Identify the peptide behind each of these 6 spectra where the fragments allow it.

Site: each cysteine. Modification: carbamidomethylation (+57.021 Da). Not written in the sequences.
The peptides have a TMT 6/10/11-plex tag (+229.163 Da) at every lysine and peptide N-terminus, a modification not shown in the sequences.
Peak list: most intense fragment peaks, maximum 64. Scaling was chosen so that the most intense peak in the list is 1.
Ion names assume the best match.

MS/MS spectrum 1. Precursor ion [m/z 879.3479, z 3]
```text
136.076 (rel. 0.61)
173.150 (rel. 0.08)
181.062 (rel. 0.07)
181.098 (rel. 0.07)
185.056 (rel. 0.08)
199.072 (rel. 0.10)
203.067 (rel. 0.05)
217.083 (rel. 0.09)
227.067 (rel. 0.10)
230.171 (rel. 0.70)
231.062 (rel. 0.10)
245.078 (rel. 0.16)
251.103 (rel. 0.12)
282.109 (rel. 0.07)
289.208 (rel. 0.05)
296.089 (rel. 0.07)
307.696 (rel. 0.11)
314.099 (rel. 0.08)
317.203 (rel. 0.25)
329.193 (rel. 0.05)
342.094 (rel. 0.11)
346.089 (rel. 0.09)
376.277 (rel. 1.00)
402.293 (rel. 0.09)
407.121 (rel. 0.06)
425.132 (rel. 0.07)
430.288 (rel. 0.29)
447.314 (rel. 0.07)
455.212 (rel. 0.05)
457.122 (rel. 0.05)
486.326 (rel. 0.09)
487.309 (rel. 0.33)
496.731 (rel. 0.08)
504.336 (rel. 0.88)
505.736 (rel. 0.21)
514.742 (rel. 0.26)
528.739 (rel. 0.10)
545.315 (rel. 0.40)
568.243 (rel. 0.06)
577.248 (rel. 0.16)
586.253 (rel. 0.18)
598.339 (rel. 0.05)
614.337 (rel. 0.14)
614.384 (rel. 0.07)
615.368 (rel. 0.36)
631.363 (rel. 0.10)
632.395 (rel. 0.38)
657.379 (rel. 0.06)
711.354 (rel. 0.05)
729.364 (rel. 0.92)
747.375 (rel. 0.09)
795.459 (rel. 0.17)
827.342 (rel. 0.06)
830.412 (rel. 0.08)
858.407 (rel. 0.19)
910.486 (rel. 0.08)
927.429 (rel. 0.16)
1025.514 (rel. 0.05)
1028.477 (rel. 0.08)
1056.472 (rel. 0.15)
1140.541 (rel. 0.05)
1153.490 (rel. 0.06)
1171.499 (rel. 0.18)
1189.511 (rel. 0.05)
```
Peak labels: {"136.076": "immonium Y", "203.067": "int. DD-28", "217.083": "int. DE-28", "227.067": "int. DE-18", "230.171": "tag ion", "231.062": "int. DD", "245.078": "int. DE", "289.208": "a1", "317.203": "b1", "346.089": "int. DDD", "376.277": "y1", "402.293": "a2", "430.288": "b2", "486.326": "y2-18", "487.309": "y2-17", "504.336": "y2", "545.315": "b3", "614.337": "b4-98", "614.384": "y3-18", "615.368": "y3-17", "632.395": "y3", "729.364": "b5-98", "795.459": "y4", "827.342": "b5", "858.407": "b6-98", "910.486": "y5", "1025.514": "y6", "1140.541": "y7"}
Putative IDs:
1. SLDS[Phospho]DES[Phospho]EDEDDDYQQK (prob. 99%)
PTMs: phosphorylation on S4 and phosphorylation on S7 | Molecular formula: C95[13C]8H158N22[15N]2O52P2 | Cleavages seen: 11 of 16

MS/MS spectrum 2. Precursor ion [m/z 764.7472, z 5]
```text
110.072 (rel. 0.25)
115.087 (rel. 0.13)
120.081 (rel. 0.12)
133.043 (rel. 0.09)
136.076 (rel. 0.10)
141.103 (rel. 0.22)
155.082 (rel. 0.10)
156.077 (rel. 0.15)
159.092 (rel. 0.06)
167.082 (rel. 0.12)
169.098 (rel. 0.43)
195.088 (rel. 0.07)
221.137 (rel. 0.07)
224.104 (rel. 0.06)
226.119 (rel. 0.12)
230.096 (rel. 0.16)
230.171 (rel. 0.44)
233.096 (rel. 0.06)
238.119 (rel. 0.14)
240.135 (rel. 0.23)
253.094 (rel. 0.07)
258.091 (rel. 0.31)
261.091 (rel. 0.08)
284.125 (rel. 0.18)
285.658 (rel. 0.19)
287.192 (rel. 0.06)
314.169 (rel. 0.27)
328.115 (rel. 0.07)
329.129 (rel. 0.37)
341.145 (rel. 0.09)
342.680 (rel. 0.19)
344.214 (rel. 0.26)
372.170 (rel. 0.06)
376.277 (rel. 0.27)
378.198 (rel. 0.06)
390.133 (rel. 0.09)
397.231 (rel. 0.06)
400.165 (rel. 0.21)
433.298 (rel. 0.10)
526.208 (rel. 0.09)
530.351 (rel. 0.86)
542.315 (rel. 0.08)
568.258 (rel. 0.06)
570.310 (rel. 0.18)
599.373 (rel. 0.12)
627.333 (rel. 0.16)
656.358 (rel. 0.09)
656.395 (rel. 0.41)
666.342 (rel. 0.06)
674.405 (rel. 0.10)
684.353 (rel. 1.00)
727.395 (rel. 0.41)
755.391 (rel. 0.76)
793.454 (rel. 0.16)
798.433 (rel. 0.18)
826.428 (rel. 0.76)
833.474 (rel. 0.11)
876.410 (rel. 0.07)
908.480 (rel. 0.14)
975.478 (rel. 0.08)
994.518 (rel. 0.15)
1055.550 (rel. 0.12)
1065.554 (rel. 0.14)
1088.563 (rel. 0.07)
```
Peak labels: {"110.072": "immonium H", "120.081": "immonium F", "133.043": "immonium C(cam)", "141.103": "int. AP-28", "155.082": "int. GP", "169.098": "int. AP", "195.088": "int. HG", "226.119": "int. GPA", "230.096": "int. PC-28", "230.171": "tag ion", "233.096": "int. EM-28", "240.135": "int. AAP", "253.094": "int. DH", "258.091": "int. PC", "261.091": "int. EM", "284.125": "int. GPE", "287.192": "b1", "329.129": "int. APC", "341.145": "int. GPEG", "344.214": "b2", "376.277": "y1", "390.133": "int. EME", "397.231": "y6-98^2", "400.165": "int. FDH", "433.298": "y2", "530.351": "y3", "542.315": "a4", "568.258": "y8-18^2", "570.310": "b4", "599.373": "y4-98", "627.333": "b5", "656.358": "a6", "656.395": "y5-98", "666.342": "b6-18", "684.353": "b6", "727.395": "a7", "755.391": "b7", "793.454": "y6-98", "798.433": "a8", "826.428": "b8", "908.480": "y7-98", "994.518": "b10", "1055.550": "y8-98", "1065.554": "b11"}
Putative IDs:
1. GGPEGGAAPAAPCAAGSGPADTEMEEVFDHGS[Phospho]PGK (prob. 99%)
PTMs: phosphorylation on S32 | Molecular formula: C152[13C]8H246N41[15N]2O59PS2 | Cleavages seen: 12 of 34

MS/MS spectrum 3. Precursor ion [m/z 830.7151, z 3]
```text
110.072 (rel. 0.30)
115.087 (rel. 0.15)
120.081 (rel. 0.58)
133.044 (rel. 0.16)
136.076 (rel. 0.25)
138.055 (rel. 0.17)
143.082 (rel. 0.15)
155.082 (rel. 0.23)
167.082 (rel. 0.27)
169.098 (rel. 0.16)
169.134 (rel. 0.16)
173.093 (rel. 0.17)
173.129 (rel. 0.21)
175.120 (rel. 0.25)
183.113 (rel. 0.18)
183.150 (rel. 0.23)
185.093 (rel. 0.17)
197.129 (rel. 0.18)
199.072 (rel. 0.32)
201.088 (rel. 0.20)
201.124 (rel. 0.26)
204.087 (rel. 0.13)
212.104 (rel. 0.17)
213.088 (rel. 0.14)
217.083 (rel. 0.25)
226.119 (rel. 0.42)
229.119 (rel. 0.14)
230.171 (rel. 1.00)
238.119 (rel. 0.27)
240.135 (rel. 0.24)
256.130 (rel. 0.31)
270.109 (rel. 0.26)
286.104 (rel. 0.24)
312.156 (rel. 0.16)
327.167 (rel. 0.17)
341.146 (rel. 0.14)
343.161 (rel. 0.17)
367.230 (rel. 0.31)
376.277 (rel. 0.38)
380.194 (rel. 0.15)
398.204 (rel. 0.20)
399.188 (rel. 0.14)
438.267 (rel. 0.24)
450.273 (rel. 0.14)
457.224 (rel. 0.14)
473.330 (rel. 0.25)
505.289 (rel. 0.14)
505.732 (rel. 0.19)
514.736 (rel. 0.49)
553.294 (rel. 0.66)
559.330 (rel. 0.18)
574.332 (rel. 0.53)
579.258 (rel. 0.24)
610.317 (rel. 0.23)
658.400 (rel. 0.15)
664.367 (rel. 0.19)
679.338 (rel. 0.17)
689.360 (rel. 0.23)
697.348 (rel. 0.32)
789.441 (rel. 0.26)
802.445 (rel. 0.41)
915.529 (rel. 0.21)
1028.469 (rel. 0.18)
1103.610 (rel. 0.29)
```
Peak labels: none
Putative IDs: no confident match

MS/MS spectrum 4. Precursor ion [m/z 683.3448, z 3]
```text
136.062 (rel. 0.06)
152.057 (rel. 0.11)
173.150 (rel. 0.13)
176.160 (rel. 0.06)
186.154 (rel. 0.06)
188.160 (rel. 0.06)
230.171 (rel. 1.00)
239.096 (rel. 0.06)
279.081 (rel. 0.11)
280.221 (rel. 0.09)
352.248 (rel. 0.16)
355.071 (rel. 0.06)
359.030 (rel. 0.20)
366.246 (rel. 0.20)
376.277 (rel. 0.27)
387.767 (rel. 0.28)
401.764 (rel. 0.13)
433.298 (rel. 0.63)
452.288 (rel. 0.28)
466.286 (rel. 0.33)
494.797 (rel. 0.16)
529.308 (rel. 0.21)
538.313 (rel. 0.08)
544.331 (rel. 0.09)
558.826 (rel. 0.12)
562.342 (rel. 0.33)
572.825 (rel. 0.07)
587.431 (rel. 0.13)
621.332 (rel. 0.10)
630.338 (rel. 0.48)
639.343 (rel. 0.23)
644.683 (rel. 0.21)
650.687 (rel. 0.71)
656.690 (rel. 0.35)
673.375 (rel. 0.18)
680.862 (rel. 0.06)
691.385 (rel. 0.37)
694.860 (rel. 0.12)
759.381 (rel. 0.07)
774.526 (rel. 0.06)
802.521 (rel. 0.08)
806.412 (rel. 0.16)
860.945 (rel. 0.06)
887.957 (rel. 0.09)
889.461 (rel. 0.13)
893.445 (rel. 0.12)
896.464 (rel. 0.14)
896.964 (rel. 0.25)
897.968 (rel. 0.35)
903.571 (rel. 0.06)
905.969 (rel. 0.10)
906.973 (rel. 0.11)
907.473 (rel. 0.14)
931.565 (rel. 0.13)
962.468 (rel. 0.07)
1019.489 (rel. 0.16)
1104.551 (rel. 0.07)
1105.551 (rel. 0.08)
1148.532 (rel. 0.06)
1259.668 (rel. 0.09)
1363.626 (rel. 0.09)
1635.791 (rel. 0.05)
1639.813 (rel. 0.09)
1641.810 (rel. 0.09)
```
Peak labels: {"230.171": "tag ion", "366.246": "b3^2", "376.277": "y1", "401.764": "b4^2", "433.298": "y2", "466.286": "b5^2", "494.797": "b6^2", "529.308": "b7-98^2", "544.331": "y3-18", "562.342": "y3", "572.825": "b8-98^2", "587.431": "b1", "630.338": "b9-98^2", "650.687": "prec-98^3", "673.375": "y4-18", "691.385": "y4", "694.860": "b10-98^2", "759.381": "b11-98^2", "774.526": "a4", "802.521": "b4", "806.412": "y5", "893.445": "y6", "903.571": "a5", "931.565": "b5", "962.468": "y7-98", "1019.489": "y8-98", "1148.532": "y9-98", "1259.668": "b9-98", "1363.626": "y12-98"}
Putative IDs:
1. KGSAEGS[Phospho]SDEEGK (prob. 85%)
2. KGSAEGSS[Phospho]DEEGK (prob. 10%)
PTMs: phosphorylation on S7 | Molecular formula: C73[13C]12H142N18[15N]3O34P | Cleavages seen: 11 of 12

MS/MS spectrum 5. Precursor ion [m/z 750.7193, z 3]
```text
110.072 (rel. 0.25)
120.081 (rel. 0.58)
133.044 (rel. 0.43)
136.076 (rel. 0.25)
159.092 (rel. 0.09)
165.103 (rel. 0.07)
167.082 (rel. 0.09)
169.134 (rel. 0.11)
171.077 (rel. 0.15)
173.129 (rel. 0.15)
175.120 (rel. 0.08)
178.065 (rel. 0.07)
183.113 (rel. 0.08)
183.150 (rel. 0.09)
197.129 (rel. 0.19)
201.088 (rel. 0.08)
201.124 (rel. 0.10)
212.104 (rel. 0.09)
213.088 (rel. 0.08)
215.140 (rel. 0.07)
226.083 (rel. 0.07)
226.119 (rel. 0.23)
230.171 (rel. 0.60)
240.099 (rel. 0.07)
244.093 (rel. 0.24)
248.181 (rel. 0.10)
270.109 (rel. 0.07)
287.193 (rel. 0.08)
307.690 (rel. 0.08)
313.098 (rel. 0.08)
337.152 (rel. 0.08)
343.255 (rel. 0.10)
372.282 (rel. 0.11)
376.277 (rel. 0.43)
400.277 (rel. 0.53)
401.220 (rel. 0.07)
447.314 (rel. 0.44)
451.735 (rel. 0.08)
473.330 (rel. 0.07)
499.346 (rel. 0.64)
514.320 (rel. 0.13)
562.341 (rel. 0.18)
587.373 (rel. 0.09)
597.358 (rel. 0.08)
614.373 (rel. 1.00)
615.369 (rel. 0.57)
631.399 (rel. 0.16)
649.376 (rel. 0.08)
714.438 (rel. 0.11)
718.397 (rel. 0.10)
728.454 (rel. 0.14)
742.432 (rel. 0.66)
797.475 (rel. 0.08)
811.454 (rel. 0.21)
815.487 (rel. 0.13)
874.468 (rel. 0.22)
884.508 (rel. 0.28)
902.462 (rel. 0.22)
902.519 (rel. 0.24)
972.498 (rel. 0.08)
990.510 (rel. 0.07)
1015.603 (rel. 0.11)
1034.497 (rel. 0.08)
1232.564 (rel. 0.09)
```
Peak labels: {"120.081": "immonium F", "230.171": "tag ion", "343.255": "b1", "372.282": "a2", "376.277": "y1", "400.277": "b2", "447.314": "y2", "514.320": "b3", "562.341": "y3", "587.373": "a4", "597.358": "b4-18", "615.369": "b4", "649.376": "y4", "718.397": "y5-98", "728.454": "b5", "797.475": "b6-18", "815.487": "b6", "884.508": "b7-18", "902.519": "b7", "990.510": "y9-98", "1015.603": "b8"}
Putative IDs:
1. LGNTISSLFGGGTS[Phospho]SDAK (prob. 75%)
2. LGNTISSLFGGGT[Phospho]SSDAK (prob. 15%)
3. LGNTISSLFGGGTSS[Phospho]DAK (prob. 5%)

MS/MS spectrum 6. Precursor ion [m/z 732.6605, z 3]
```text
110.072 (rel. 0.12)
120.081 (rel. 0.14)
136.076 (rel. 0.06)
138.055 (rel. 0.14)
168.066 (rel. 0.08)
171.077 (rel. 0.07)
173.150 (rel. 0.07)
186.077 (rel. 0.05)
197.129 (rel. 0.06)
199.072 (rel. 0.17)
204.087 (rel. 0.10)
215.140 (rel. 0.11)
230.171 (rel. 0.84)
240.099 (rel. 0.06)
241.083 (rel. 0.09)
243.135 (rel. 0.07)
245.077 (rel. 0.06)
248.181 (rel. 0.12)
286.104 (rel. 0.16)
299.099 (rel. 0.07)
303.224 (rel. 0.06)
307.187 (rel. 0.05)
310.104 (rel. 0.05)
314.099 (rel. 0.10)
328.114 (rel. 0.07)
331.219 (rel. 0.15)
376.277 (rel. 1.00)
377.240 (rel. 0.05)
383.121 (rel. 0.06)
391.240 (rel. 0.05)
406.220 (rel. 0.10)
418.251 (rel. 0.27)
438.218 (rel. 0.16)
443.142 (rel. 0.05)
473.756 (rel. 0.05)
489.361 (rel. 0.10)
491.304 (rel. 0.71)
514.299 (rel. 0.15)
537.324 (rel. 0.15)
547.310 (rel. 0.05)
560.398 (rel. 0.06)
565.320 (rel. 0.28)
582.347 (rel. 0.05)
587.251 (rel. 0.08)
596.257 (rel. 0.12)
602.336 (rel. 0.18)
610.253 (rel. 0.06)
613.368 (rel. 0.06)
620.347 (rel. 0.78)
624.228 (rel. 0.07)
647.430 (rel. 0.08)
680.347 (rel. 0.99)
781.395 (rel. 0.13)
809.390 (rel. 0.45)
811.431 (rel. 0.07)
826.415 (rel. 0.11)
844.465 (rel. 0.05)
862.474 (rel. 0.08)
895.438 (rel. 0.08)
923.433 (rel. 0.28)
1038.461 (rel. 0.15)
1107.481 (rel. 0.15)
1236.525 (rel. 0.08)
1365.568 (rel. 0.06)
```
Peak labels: {"120.081": "immonium F", "215.140": "int. EL-28", "230.171": "tag ion", "243.135": "int. EL", "245.077": "int. DE", "303.224": "a1", "331.219": "b1", "376.277": "y1", "418.251": "b2", "491.304": "y2", "537.324": "a3", "547.310": "b3-18", "565.320": "b3", "602.336": "y3-18", "620.347": "y3", "680.347": "b4", "781.395": "a5", "809.390": "b5", "844.465": "y5-18", "862.474": "y5", "895.438": "a6", "923.433": "b6", "1038.461": "b7", "1107.481": "b8-98", "1236.525": "b9-98", "1365.568": "b10-98"}
Putative IDs:
1. TSFDENDS[Phospho]EELEDK (prob. 99%)
PTMs: phosphorylation on S8 | Molecular formula: C83[13C]8H141N18[15N]2O40P | Cleavages seen: 11 of 13

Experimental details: Taxon: Mus musculus. The study examines signaling changes underlying beta-cell dysfunction in obese diabetic db/db mice and their recovery toward a normal phenotype when moved from a hyperglycemic to a euglycemic environment. Pancreatic islets from db/db and wild-type mice were profiled by TMT-based quantitative phosphoproteomics and sialylated N-glycopeptide proteomics.